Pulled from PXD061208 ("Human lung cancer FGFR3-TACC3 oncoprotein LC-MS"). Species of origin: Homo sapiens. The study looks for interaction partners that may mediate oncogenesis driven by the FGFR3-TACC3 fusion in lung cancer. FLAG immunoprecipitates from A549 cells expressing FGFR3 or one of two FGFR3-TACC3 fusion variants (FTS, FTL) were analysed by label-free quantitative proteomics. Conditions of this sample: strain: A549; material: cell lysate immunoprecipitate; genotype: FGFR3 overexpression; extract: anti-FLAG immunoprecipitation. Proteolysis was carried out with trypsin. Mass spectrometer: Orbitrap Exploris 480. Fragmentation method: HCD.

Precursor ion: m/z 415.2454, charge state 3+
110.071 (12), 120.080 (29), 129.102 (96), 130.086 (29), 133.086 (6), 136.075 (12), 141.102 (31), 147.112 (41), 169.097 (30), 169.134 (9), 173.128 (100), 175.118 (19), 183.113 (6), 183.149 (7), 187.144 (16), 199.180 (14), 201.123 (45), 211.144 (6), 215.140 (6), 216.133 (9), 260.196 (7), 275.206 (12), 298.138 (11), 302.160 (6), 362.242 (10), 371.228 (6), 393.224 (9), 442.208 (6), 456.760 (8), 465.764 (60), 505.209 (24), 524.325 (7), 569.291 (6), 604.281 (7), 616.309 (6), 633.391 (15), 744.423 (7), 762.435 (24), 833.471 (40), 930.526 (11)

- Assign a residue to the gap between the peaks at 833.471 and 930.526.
  The gap amounts to 97.055; the matching residue is proline (P) at residue mass 97.053.

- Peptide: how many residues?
  12 residues.

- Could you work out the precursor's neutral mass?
  The expression (m/z − 1.00728) × 3 evaluates to 1242.714 Da.

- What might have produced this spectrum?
  SLIPAEGTLSKK
P(correct): 99%
Also possible: none close

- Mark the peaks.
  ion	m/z
y1	147.112
y2	275.206
y3	362.242
y6	633.391
y7	762.435
y8	833.471
y9	930.526
y9++	465.764
b2	201.123
y1-H2O	129.102
y1-NH3	130.086
y7-H2O	744.423
y9-H2O++	456.760
b2-H2O	183.113
a2	173.128
int(PA-CO)	141.102
int(PA)	169.097
int(IP-CO)	183.149
int(TL-CO)	187.144
int(IP)	211.144
int(TL)	215.140
int(SK)	216.133
int(PAE)	298.138
int(PAEGTL)	569.291